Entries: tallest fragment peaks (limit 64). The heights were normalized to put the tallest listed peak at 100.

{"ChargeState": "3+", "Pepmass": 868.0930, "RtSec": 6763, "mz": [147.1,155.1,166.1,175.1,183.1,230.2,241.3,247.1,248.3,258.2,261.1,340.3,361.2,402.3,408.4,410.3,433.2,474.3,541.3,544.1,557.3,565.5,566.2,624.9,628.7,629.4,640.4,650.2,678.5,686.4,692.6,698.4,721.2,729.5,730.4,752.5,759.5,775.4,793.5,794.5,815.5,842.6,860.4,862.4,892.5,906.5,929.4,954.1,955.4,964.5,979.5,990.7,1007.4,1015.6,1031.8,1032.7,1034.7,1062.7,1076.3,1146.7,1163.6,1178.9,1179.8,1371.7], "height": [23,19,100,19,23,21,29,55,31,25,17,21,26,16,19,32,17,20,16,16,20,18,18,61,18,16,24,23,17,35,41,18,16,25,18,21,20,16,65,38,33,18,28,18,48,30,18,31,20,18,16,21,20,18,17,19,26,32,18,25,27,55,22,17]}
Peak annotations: y1 147.1, y3 361.2, y4 474.3, y6 692.6, y7 793.5, y8 906.5, y9 1034.7, y10 1163.6, y18++ 1031.8, y20++ 1178.9, b2 247.1, b3 410.3, b4 541.3, y7-H2O 775.4, y10-NH3 1146.7, y2-H2O or b2-NH3 230.2, precursor-H2O+++ 862.4, y7 13C 794.5
Candidates, best first:
#1 VM(ox)YMGEEHLFSVEQITAM(ox)LLTK, secure
PTMs: oxidation on M2 and oxidation on M18
Molecular formula: C115H184N26O36S3
Theoretical neutral mass: 2601.2529 Da
Precursor error: +1.7 ppm
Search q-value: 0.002
Organism: Homo sapiens

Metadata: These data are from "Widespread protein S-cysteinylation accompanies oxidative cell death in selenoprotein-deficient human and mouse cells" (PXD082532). The study's record names Homo sapiens and Mus musculus. In situ TCA precipitation, lysis with NEM thiol blocking, acetone re-precipitation, in-gel trypsin digestion; C18 nanoLC 130-min gradient, Orbitrap Fusion Lumos with FAIMS (-40/-55/-70 V), DDA with HCD and ion-trap MS2. Sample details: extract: in-gel tryptic digest. Proteolysis was carried out with trypsin. The spectra come from Orbitrap Fusion Lumos, and fragmentation was by HCD. MS2 resolution: low (0.5 m/z tolerance).